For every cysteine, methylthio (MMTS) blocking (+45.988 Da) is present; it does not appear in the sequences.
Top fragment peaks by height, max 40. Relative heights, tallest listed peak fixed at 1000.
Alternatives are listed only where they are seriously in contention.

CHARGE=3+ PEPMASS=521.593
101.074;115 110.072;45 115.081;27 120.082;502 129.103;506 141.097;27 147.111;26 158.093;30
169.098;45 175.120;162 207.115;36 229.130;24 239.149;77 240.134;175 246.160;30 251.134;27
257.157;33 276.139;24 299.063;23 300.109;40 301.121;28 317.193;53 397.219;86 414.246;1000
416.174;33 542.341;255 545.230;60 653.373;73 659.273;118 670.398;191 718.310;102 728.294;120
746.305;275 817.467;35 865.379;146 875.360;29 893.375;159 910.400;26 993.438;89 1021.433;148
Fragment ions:
* 175.120 = y(1)
* 317.193 = y(3)
* 414.246 = y(4)
* 542.341 = y(5)
* 670.398 = y(6)
* 817.467 = y(7)
* 545.230 = b(5)
* 659.273 = b(6)
* 746.305 = b(7)
* 893.375 = b(8)
* 1021.433 = b(9)
* 158.093 = y(1)-NH3
* 229.130 = y(2)-NH3
* 397.219 = y(4)-NH3
* 653.373 = y(6)-NH3
* 728.294 = b(7)-H2O
* 875.360 = b(8)-H2O
* 718.310 = a(7)
* 865.379 = a(8)
* 993.438 = a(9)
* 169.098 = int(PA)
* 240.134 = int(PAA)
* 120.082 = immonium F
Rank 1: SGRDENSFQKPAAR
ID confidence: 99%
Other contenders: none
Explained intensity: 78%; Bond coverage: 8 of 13; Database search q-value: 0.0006; Residues the ladder does not order: S1-E5

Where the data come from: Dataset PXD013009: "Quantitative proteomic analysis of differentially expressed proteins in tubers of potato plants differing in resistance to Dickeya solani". The material is from Solanum tuberosum. Sample conditions: material: tuber tissue. Proteolysis was carried out with trypsin. Recorded on Q Exactive.